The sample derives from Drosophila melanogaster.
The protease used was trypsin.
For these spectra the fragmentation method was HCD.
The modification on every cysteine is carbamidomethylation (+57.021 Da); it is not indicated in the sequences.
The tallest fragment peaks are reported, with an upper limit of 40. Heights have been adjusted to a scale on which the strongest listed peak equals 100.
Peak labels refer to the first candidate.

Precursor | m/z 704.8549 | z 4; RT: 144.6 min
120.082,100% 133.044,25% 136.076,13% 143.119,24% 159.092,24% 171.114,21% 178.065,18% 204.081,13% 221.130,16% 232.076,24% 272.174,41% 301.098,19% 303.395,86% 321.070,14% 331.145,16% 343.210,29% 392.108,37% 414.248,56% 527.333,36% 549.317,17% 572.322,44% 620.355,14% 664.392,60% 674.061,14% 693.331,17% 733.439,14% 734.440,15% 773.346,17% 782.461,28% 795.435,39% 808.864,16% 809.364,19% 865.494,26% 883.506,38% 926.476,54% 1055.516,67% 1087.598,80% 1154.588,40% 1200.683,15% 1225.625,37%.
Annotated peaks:
272.174  y2
343.210  y3
414.248  y4
527.333  y5
664.392  y6
795.435  y7
926.476  y8
1055.516  y9
1154.588  y10
1225.625  y11
693.331  y12²⁺
773.346  y13²⁺
808.864  y14²⁺
572.322  b5
782.461  b7
883.506  b8
1087.598  b10
1200.683  b11
865.494  b8-H2O
143.119  int GL-CO
171.114  int GL
204.081  int AC-CO
232.076  int AC
321.070  int CC
331.145  int CAV
392.108  int ACC
120.082  immonium F
133.044  immonium C(cam)
159.092  immonium W
809.364  y14²⁺ M+1
Shortlist:
1) KGSIWPLTFGLACCAVEMMHIAAPR 75%
2) KGSLWPLTFGLACCAVEMMHIAAPR 20%
Observed mass: 2815.390 Da